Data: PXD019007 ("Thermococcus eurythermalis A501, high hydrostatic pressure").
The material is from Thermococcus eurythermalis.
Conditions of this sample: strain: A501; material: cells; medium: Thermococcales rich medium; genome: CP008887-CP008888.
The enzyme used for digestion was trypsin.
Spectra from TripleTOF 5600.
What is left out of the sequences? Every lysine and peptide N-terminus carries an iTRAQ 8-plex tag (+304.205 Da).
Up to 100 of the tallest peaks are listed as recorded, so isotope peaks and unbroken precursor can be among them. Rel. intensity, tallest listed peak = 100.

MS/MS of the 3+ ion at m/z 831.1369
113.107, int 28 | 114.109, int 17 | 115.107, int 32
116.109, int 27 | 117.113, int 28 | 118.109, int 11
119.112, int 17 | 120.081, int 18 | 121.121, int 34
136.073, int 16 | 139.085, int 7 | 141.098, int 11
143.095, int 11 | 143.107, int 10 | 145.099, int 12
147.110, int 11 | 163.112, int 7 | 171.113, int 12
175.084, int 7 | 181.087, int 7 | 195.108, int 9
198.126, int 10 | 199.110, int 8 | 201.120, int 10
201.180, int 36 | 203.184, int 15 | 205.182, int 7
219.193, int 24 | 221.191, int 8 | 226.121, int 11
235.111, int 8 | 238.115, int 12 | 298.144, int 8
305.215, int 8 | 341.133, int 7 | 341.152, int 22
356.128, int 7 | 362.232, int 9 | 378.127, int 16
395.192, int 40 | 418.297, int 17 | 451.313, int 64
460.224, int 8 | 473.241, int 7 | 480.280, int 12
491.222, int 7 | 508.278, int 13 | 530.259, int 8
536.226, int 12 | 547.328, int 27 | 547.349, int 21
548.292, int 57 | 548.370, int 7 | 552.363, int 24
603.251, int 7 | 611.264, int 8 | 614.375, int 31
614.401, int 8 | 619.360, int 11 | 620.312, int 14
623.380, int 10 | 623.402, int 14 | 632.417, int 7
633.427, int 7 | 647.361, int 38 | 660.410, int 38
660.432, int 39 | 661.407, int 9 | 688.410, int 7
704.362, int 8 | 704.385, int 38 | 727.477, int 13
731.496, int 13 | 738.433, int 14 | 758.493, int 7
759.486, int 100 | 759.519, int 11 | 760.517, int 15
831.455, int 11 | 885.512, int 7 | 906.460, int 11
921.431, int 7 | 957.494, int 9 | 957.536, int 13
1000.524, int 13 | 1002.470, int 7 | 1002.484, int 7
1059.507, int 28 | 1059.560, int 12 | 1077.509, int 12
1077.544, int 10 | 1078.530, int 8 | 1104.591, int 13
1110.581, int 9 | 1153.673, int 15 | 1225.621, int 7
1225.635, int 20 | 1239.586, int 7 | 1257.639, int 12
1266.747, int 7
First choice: LEIVPPAELPQDFDATK (0.90)
Elemental formula: C100[13C]14H183N25[15N]2O34
Mass error: +2.3 ppm
Intensity explained: 41%
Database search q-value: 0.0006
Neutral mass: 2490.389 Da
Labelled peaks:
mz,ion
113.107,reporter
114.109,reporter
115.107,reporter
116.109,reporter
117.113,reporter
118.109,reporter
119.112,reporter
121.121,reporter
305.215,cleaved tag
378.127,internal DFD
395.192,internal PPAE
418.297,b1
451.313,y1
508.278,internal PPAEL
547.349,b2
552.363,y2
623.402,y3
632.417,a3
660.432,b3
731.496,a4
738.433,y4
759.486,b4
885.512,y5
1000.524,y6
1110.581,y7-H2O
1153.673,b8
1225.635,y8
1266.747,b9